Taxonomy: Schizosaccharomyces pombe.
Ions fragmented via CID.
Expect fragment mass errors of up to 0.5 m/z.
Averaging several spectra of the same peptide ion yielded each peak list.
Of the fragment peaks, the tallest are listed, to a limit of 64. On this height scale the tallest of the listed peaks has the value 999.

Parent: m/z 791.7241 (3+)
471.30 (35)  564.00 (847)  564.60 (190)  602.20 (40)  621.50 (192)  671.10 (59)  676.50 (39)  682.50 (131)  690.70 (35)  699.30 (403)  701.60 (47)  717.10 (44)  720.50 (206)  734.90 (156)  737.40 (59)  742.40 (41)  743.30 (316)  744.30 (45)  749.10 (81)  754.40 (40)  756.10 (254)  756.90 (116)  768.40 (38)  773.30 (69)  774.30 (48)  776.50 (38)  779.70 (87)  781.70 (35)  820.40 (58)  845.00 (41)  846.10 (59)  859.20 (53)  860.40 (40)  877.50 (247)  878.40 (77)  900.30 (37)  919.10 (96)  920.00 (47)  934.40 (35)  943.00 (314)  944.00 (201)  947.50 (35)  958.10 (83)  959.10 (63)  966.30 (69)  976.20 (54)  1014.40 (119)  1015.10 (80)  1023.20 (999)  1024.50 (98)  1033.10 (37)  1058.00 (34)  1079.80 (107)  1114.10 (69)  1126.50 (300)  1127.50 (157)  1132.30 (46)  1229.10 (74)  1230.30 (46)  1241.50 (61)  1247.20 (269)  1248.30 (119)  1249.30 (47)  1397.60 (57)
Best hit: AGSIC[Carbamidomethyl]MNEIGVDPGIDHLYAIK (0.99)
Formula: C103H165N27O33S2; Intensity explained: 53%; Bond coverage: 10 of 21; Protein match: Saccharopine dehydrogenase [NADP(+), L-glutamate-forming] (lys9, O59711); Protein positions: 114-135
Peak annotations:
- 471.30: b_5-18
- 564.00: y_10^2
- 602.20: b_6-18
- 621.50: y_11^2
- 671.10: y_12^2
- 682.50: y_18^3
- 699.30: y_13^2
- 749.10: b_15-18^2 or y_20^3
- 756.10: y_14^2
- 820.40: y_15^2
- 877.50: y_16^2
- 943.00: y_17^2
- 1023.20: y_18^2
- 1079.80: y_19^2
- 1126.50: y_10
- 1127.50: y_10+i
- 1397.60: y_13